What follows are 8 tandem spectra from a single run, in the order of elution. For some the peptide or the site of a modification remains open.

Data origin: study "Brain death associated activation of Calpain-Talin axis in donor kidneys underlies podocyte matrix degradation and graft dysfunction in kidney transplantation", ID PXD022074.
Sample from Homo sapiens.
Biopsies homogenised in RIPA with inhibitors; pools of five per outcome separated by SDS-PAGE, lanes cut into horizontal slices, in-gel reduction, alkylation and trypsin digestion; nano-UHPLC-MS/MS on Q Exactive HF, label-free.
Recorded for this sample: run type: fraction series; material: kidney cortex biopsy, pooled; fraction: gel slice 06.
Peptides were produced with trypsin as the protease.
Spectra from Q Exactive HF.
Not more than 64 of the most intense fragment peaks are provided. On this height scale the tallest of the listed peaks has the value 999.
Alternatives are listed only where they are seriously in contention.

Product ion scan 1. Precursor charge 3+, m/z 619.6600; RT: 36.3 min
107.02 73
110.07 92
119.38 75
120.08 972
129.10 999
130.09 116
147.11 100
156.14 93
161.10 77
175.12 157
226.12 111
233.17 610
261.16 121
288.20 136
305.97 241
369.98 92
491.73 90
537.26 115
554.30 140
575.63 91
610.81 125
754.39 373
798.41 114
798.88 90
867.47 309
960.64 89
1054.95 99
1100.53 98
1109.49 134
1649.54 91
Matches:
- FIDASNKNVIAEHEIR with an M+1 precursor (0.90)
Bond coverage: 6 of 15 | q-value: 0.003
Peak identities: 120.08 is imm. F | 233.17 is a2 | 754.39 is y6 | 867.47 is y7 | 175.12 is y1 | 554.30 is y4 | 288.20 is y2 | 261.16 is b2 | 798.41 is y14^2 | 110.07 is imm. H

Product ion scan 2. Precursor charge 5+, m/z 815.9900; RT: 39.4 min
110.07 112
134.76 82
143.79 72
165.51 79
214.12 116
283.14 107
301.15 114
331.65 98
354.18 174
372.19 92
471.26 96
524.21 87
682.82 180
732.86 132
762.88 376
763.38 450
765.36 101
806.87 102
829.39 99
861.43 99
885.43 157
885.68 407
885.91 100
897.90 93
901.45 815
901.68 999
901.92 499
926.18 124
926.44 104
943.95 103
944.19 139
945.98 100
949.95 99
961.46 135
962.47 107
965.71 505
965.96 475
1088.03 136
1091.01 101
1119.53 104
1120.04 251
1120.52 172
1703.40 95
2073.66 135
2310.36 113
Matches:
- TAQGLEGLVSDSAC(cam)TVGTIDAEQLSDTDSVQM(ox)FLELEK with an M+2 precursor (0.45)
Peak identities: 301.15 is b3 | 283.14 is b3-H2O | 829.39 is y14^2 | 949.95 is y16^2 | 471.26 is b5

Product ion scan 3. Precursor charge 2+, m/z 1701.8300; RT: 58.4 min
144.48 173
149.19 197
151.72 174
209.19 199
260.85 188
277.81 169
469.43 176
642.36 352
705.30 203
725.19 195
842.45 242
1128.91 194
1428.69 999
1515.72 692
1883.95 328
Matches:
- SSPGLYTSPGQDSLQPTAVSPPYGGDISPVSPSR with an M+1 precursor (0.55)
Peak identities: 1428.69 is y14 | 1515.72 is y15 | 642.36 is y6 | 1883.95 is y19

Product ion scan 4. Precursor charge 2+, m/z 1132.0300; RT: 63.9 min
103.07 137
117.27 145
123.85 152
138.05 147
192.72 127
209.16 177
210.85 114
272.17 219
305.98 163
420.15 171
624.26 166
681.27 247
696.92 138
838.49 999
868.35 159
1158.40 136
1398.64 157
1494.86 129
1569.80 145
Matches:
- C(pyrocam)YLFGGLANDSEDPKNNIPR (0.40)
Peak identities: 838.49 is y7 | 681.27 is b6 | 272.17 is y2 | 420.15 is b3 | 624.26 is b5 | 1398.64 is y12

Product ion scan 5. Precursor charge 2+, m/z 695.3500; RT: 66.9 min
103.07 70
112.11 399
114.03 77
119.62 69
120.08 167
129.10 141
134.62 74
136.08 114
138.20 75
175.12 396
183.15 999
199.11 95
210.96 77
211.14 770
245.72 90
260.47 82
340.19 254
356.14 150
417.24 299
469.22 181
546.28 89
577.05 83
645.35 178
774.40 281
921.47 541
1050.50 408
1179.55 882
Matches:
- (+26)-IAEEFEVELER (0.85)
Bond coverage: 8 of 10 | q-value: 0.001
Peak identities: 183.15 is a2 | 1179.55 is y9 | 211.14 is b2 | 921.47 is y7 | 1050.50 is y8 | 112.11 is a1 | 175.12 is y1 | 417.24 is y3 | 774.40 is y6 | 340.19 is b3 | 469.22 is b4 | 645.35 is y5 | 120.08 is imm. F | 546.28 is y4

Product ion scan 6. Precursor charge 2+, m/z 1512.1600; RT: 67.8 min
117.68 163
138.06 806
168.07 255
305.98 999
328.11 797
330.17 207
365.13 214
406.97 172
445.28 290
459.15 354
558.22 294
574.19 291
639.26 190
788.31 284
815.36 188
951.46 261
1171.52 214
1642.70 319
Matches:
- TLDPDDMVYC(cam)GIYDNALDNDNYNLAK with an M+1 precursor (0.50)
- TLDPDDMVYC(cam)GIYDN(deam)ALDNDNYNLAK (0.05)
The 1 Da shift has two readings: isotope or deamidation.
Peak identities under the best match: 445.28 is y4 | 788.31 is b7 | 951.46 is y8 | 330.17 is b3 | 639.26 is b6-H2O

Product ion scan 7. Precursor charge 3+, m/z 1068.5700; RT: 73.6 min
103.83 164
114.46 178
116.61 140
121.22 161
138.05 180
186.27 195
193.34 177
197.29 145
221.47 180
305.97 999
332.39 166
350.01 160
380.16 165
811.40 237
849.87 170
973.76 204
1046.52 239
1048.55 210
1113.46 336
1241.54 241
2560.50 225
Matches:
- VSKETLNLLLPEIMPGLIQGYDNSESSVR with an M+1 precursor (0.55)
Peak identities: 1113.46 is y10 | 1241.54 is y11 | 1046.52 is y19^2 | 811.40 is y15^2

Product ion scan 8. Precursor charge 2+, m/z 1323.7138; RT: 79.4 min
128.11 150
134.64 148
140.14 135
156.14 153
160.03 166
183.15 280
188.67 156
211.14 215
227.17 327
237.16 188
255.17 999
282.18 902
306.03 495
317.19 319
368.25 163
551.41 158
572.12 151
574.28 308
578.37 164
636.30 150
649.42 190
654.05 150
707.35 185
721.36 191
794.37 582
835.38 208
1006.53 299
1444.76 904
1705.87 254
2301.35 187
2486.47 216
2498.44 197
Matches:
- (ac)-LVLPIAYEFNPELVLVSAGFDAAR (0.35)
Peak identities: 255.17 is b2 | 1444.76 is y14 | 282.18 is internal PIA | 794.37 is y8 | 227.17 is a2 | 317.19 is y3 | 574.28 is internal PIAYE | 1006.53 is y10 | 183.15 is internal LP-CO | 1705.87 is y16 | 211.14 is internal LP | 649.42 is b6 | 237.16 is b2-H2O | 707.35 is y7 | 368.25 is b3 | 636.30 is y6 | 128.11 is a1